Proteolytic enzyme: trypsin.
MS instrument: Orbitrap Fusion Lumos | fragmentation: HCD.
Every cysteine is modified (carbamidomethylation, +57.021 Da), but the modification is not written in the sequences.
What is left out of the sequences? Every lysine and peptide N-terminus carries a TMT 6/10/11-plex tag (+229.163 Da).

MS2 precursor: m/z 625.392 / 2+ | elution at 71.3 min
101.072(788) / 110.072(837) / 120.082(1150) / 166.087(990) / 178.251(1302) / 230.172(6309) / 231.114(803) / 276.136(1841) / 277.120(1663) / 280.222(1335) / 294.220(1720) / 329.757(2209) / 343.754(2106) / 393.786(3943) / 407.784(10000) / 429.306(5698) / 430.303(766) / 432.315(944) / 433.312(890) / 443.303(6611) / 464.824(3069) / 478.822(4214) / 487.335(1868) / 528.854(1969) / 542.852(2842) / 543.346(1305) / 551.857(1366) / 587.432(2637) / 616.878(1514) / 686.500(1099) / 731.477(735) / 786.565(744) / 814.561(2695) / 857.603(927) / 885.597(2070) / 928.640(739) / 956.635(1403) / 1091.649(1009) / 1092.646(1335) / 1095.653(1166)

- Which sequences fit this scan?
  KVQAAQF
Posterior probability: 99%
Close rivals: none

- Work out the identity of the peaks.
  101.072 = immonium Q | 120.082 = immonium F | 166.087 = y1 | 230.172 = cleaved tag | 276.136 = y2-H2O | 277.120 = y2-NH3 | 443.303 = b4++ | 478.822 = b5++ | 542.852 = b6++ | 587.432 = b1 | 616.878 = p-NH3++ | 686.500 = b2 | 786.565 = a3 | 814.561 = b3 | 857.603 = a4 | 885.597 = b4 | 928.640 = a5 | 956.635 = b5